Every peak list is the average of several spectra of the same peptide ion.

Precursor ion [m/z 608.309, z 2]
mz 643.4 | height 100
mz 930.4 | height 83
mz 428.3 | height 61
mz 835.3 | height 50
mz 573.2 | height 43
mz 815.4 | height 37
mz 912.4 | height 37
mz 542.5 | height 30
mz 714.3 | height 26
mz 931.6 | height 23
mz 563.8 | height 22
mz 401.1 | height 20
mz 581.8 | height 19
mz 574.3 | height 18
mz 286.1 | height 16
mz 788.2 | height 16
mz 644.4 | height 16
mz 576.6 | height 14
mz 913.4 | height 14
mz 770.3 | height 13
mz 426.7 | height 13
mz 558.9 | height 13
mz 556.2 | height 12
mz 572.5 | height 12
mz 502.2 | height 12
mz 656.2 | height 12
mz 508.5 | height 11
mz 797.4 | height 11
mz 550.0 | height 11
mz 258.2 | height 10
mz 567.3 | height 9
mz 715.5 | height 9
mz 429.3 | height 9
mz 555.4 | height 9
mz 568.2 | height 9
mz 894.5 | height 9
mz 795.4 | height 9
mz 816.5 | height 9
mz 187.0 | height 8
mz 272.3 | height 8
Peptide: VWDTATNPGVR (0.99)
Elemental formula: C53H82N16O17 | Monoisotopic mass: 1214.6044 Da | Explained intensity: 67% | Cleavages seen: 7 of 10 | Protein: Uncharacterized WD repeat-containing protein C17D11.16 (SPBC1711.16, Q9P775) | Species: Schizosaccharomyces pombe | Residues whose order the peaks leave open: P8-R11
Matched peaks: a2 at 258.2, b2 at 286.1, b3 at 401.1, y4 at 428.3, y4 iso1 at 429.3, b4 at 502.2, y5 at 542.5, y10 2+ at 558.9, b5 at 573.2, b5 iso1 at 574.3, y6 at 643.4, y6 iso1 at 644.4, b6-H2O at 656.2, y7 at 714.3, b7-H2O at 770.3, b7 at 788.2, y8-H2O at 797.4, y8 at 815.4, y8 iso1 at 816.5, y9 at 930.4, y9 iso1 at 931.6

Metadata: The sample material stems from Schizosaccharomyces pombe. Ion dissociation was performed by CID. Fragment m/z values are accurate only to about 0.5.